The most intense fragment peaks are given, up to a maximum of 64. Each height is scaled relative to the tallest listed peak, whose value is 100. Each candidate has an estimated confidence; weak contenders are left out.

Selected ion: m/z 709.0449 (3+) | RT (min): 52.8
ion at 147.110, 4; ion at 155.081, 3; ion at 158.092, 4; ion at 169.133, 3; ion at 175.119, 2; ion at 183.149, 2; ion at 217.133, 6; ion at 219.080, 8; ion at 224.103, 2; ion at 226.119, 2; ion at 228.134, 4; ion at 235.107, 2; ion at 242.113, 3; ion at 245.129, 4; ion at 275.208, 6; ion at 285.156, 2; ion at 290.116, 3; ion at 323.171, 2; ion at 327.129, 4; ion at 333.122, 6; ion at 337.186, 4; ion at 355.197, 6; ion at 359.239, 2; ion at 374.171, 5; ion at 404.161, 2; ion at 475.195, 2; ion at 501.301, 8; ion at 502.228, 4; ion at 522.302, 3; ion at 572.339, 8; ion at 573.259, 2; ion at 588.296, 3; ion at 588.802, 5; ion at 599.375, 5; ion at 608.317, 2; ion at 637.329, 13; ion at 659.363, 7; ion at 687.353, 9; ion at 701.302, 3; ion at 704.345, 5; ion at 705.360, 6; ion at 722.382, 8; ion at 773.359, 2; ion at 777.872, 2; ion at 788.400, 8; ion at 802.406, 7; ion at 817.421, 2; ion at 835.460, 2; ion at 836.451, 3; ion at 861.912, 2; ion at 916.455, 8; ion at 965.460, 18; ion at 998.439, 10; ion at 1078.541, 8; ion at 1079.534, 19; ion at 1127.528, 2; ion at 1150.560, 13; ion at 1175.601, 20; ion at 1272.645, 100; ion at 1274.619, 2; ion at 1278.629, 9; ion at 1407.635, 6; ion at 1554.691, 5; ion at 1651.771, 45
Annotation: 155.081 = internal GP | 228.134 = b(2) | 275.208 = y(2) | 285.156 = b(3) | 337.186 = internal PEK-H2O | 355.197 = internal PEK | 501.301 = y(4) | 572.339 = y(5) | 588.296 = y(10)++ | 722.382 = b(8)-H2O | 802.406 = y(7) | 835.460 = b(9)-H2O | 836.451 = b(9)-NH3 | 965.460 = y(8) | 1078.541 = y(9) | 1175.601 = y(10) | 1272.645 = y(11)
Sequences that fit:
1) INGPVGTTIPPIYDDAPEKK - very high, 99%
Modified residues: none
Chemical formula: C96H153N23O31
Monoisotopic mass: 2124.1103 Da
Bond coverage: 10 of 19
Protein match: Exoribonuclease phosphorolytic domain-containing protein (SMACR_03807, A0A8S9A7A2)
Location: 7-26
Residues the ladder does not order: I1-N2, P4-I9, P17-E18
Further peaks fit a co-eluting peptide: NAM(ox)AAPFEQAYQEHYALR, 3+, precursor 709.33. Ions: 175.119 = y(1) | 333.122 = b(3) | 359.239 = y(3) | 404.161 = b(4) | 475.195 = b(5) | 522.302 = y(4) | 659.363 = y(5) | 788.400 = y(6) | 1079.534 = y(8) | 1150.560 = y(9) | 1278.629 = y(10)

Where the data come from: Species: Sordaria macrospora. Recorded for this sample: strain: R19027 (wild type); genotype: wild type; genome: PRJNA391581; material: mycelium; time: 7 days; medium: BMM liquid medium; method: trypsin digestion, pH 8. The peptides come from proteins digested with trypsin.